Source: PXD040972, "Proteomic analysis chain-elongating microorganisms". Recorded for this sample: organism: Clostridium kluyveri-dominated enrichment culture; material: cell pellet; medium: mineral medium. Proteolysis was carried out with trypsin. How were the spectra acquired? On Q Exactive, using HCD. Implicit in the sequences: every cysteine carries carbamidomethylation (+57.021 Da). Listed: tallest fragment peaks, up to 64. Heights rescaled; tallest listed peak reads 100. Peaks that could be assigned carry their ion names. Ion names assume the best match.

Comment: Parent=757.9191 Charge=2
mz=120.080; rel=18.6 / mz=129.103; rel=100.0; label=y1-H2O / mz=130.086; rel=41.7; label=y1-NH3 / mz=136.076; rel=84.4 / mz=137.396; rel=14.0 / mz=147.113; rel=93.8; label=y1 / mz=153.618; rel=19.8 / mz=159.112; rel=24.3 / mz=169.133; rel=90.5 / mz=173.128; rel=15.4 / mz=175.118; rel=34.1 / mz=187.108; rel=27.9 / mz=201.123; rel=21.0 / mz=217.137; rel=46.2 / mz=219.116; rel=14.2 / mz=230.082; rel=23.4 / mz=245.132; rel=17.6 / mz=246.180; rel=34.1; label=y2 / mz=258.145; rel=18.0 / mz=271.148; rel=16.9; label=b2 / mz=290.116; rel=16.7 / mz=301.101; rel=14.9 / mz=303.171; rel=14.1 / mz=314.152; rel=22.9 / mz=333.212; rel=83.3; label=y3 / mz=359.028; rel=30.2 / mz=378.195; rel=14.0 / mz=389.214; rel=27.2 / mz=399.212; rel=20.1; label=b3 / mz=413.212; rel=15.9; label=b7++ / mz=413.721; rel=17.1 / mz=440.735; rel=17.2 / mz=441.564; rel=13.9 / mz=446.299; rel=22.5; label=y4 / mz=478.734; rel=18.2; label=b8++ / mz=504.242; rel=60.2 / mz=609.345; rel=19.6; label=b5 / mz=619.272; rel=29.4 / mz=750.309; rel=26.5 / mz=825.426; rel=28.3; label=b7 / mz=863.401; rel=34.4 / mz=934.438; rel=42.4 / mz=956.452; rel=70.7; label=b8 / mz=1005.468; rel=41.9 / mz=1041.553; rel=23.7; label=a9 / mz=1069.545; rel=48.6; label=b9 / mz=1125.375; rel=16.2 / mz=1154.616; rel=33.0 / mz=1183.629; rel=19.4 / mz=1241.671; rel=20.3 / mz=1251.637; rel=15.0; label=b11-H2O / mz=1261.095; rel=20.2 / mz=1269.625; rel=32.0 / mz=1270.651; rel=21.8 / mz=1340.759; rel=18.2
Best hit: NRQPLSEMLISVK
How sure: almost certain, 99%
Modified residues: none
Formula: C65H115N19O20S
Error: -3.3 ppm
Bond coverage: 9 of 12
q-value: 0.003